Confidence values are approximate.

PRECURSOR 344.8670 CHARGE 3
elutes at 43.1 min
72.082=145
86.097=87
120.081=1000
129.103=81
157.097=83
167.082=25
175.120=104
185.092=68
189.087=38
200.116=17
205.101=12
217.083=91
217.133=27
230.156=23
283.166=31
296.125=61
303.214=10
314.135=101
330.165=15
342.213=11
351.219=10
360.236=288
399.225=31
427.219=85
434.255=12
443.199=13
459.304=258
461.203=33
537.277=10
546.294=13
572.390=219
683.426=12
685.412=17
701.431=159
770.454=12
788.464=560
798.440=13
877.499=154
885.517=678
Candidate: FPSEIVGKR
ID confidence: 0.99
Modifications: none | Precursor mass error: +2.7 ppm | Matched intensity: 94% | Bond coverage: 8 of 8 | Protein match: Small ribosomal subunit protein eS7 (RPS7, P62081) | Observed mass: 1031.579 Da | Order taken from the database: none
Explained peaks:
| m/z | ion |
|---|---|
| 175.120 | y1 |
| 303.214 | y2 |
| 360.236 | y3 |
| 459.304 | y4 |
| 230.156 | y4++ |
| 572.390 | y5 |
| 701.431 | y6 |
| 351.219 | y6++ |
| 788.464 | y7 |
| 885.517 | y8 |
| 461.203 | b4 |
| 683.426 | y6-H2O |
| 342.213 | y6-H2O++ |
| 770.454 | y7-H2O |
| 434.255 | y8-H2O++ |
| 217.133 | a2 |
| 129.103 | int(VG-CO) |
| 157.097 | int(VG) |
| 167.082 | int(PS-H2O) |
| 185.092 | int(PS) |
| 189.087 | int(SE-CO) |
| 217.083 | int(SE) |
| 296.125 | int(PSE-H2O) |
| 314.135 | int(PSE) |
| 330.165 | int(SEI) |
| 399.225 | int(EIVG) |
| 427.219 | int(PSEI) |
| 72.082 | immonium V |
| 86.097 | immonium L/I |
| 120.081 | immonium F |

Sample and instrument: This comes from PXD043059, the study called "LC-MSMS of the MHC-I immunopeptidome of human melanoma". Organism of origin: Homo sapiens. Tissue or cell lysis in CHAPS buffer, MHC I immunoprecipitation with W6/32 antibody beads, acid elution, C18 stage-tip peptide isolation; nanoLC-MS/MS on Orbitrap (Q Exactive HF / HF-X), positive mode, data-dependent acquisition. Recorded for this sample: extract: MHC class I immunoprecipitated peptides. These peptides were analyzed without prior protease digestion.